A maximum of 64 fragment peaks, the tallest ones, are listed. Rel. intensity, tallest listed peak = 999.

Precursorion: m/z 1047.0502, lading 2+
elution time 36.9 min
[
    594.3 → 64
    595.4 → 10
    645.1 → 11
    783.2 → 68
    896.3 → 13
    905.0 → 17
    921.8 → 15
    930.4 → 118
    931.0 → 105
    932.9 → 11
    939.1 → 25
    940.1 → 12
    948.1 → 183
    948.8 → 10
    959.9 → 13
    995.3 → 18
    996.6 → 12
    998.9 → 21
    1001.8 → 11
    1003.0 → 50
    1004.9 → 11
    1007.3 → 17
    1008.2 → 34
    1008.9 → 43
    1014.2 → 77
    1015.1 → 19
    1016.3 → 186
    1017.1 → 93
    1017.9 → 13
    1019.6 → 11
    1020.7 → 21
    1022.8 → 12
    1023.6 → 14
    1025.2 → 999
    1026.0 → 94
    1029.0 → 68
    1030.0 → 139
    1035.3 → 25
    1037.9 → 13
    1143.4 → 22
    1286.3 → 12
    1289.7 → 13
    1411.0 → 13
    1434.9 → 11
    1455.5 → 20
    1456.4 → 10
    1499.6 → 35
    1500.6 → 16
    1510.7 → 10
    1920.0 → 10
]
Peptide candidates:
1) TPSNELYKPLRAEGTNFR | strong
Molecular formula: C92H145N27O29 | Share of listed intensity explained: 14% | From protein: Programmed cell death 6-interacting protein (PDCD6IP, Q8WUM4) | Position in protein: 479-496 | Species: Homo sapiens
Peaks accounted for: 948.1 is y(16)^2+, 783.2 is y(13)^2+, 594.3 is y(5), 1499.6 is b(13), 939.1 is y(16)-H2O^2+, 1500.6 is b(13) M+1, 595.4 is y(5) M+1

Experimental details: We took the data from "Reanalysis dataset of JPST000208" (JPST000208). The sample originates from Homo sapiens. Sample details: material: cultured cells; health: colorectal cancer; mixed cell lines: SW480 (non-metastatic) and SW620 (metastatic). The digestion used trypsin. Analysis was carried out on LTQ Orbitrap Velos. Fragment m/z values are accurate only to about 0.5.